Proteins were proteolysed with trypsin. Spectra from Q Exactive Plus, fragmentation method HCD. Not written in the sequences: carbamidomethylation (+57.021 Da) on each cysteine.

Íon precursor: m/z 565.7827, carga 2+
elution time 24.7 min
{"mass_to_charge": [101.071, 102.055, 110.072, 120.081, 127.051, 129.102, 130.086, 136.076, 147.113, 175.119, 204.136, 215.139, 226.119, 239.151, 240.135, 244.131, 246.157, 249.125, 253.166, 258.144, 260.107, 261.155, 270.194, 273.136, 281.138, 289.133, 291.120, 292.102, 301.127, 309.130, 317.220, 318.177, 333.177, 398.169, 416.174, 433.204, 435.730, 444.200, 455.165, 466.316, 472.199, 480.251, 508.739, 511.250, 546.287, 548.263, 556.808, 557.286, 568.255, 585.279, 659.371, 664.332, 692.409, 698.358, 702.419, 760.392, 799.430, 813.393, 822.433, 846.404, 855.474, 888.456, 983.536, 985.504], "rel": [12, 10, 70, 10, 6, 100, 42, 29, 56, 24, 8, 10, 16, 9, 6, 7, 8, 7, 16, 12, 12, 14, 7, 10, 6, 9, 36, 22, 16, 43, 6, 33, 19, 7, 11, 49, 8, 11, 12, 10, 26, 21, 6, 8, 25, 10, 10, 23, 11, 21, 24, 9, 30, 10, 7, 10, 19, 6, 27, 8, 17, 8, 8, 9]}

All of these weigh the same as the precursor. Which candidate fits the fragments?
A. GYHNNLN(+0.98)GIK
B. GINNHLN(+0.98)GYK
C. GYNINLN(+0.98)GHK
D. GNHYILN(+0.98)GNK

Answer: D

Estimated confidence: near certain
Marked peaks: 110.072 [immonium H]; 129.102 [y1-H2O]; 130.086 [y1-NH3]; 136.076 [immonium Y]; 147.113 [y1]; 244.131 [y2-NH3]; 261.155 [y2]; 281.138 [a3]; 291.120 [b3-H2O]; 292.102 [b3-NH3]; 309.130 [b3]; 318.177 [y3]; 416.174 [y4-NH3]; 433.204 [y4]; 444.200 [a4]; 455.165 [b4-NH3]; 472.199 [b4]; 480.251 [y8++]; 546.287 [y5]; 557.286 [a5]; 568.255 [b5-NH3]; 585.279 [b5]; 659.371 [y6]; 698.358 [b6]; 813.393 [b7]; 822.433 [y7]